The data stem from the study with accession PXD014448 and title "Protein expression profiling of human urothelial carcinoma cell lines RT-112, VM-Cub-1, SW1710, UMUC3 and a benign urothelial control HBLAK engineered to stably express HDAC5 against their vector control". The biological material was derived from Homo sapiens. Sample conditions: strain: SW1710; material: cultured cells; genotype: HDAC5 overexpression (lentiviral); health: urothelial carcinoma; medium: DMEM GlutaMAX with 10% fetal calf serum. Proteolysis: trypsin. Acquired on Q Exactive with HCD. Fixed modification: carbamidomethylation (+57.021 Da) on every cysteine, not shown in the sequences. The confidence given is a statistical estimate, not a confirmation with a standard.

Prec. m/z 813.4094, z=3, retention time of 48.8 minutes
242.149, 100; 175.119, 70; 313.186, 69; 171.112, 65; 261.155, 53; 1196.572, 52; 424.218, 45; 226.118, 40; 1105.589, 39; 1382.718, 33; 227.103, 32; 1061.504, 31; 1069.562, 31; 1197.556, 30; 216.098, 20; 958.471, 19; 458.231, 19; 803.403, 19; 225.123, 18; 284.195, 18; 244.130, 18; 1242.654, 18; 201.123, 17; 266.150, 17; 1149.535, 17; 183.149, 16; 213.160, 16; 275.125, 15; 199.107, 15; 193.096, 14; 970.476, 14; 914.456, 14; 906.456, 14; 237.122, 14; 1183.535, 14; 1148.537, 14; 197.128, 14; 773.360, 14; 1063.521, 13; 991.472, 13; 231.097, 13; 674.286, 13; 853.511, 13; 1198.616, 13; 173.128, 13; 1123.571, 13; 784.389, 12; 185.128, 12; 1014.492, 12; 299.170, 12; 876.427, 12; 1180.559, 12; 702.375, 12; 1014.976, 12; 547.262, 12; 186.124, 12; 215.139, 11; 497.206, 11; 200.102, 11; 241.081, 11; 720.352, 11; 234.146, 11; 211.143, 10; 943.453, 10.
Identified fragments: 171.112 [b2], 244.130 [y2-NH3], 261.155 [y2], 284.195 [b3], 313.186 [int(ALQ)], 424.218 [y3], 547.262 [int(WFNV)], 674.286 [int(PEWFN)], 773.360 [int(PEWFNV)], 784.389 [y6], 853.511 [b8], 958.471 [b16(2+)], 970.476 [y7], 1105.589 [b10], 1196.572 [y9], 1242.654 [b11]
Peptide candidates:
* VALQAEKLDHHPEWFNVYNK 99%
PTMs: none; Chemical formula: C113H164N30O31; Bonds covered: 10 of 19; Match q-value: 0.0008; Source protein: Pterin-4-alpha-carbinolamine dehydratase (PCBD1, P61457); Taxon: Homo sapiens